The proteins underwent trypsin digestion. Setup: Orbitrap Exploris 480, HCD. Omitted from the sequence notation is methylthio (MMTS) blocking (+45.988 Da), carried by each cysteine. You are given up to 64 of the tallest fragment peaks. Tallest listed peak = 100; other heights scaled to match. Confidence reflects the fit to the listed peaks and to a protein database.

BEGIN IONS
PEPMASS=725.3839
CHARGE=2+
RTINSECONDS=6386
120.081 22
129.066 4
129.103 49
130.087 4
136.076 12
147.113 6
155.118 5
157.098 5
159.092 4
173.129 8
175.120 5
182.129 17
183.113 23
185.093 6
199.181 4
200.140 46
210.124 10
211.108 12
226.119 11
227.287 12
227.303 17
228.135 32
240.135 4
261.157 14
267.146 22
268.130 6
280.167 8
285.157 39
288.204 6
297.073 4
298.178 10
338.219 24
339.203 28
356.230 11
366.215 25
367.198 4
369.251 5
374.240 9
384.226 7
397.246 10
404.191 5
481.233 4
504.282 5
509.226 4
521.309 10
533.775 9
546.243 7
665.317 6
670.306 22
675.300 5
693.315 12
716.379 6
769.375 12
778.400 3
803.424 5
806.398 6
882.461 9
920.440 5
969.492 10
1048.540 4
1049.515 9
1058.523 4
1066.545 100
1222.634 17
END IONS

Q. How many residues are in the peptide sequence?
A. 13 residues long.

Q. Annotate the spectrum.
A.
| m/z | ion |
|---|---|
| 120.081 | immonium F |
| 129.103 | y1-H2O |
| 130.087 | y1-NH3 |
| 147.113 | y1 |
| 157.098 | int(VG) |
| 185.093 | int(PS) |
| 200.140 | a2 |
| 210.124 | b2-H2O |
| 211.108 | b2-NH3 |
| 228.135 | b2 |
| 261.157 | y2 |
| 267.146 | b3-H2O |
| 268.130 | b3-NH3 |
| 280.167 | int(PSL-H2O) |
| 285.157 | b3 |
| 297.073 | int(CF) |
| 298.178 | int(PSL) |
| 356.230 | y3-H2O |
| 366.215 | b4-H2O |
| 367.198 | b4-NH3 |
| 374.240 | y3 |
| 384.226 | b4 |
| 397.246 | int(VPSL) |
| 504.282 | y4-NH3 |
| 509.226 | int(LVCF) |
| 521.309 | y4 |
| 533.775 | y9^2 |
| 546.243 | int(PSLVC) |
| 670.306 | y5 |
| 693.315 | int(PSLVCF) |
| 716.379 | p-H2O^2 |
| 769.375 | y6 |
| 882.461 | y7 |
| 969.492 | y8 |
| 1048.540 | y9-H2O |
| 1049.515 | y9-NH3 |
| 1058.523 | b10-H2O |
| 1066.545 | y9 |
| 1222.634 | y11 |

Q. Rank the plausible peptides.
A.
1) QVGVPSLVCFLNK	very high

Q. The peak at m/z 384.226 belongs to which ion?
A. Assignment for m/z 384.226: b4, i.e. the first 4 residues (QVGV), charge 1+.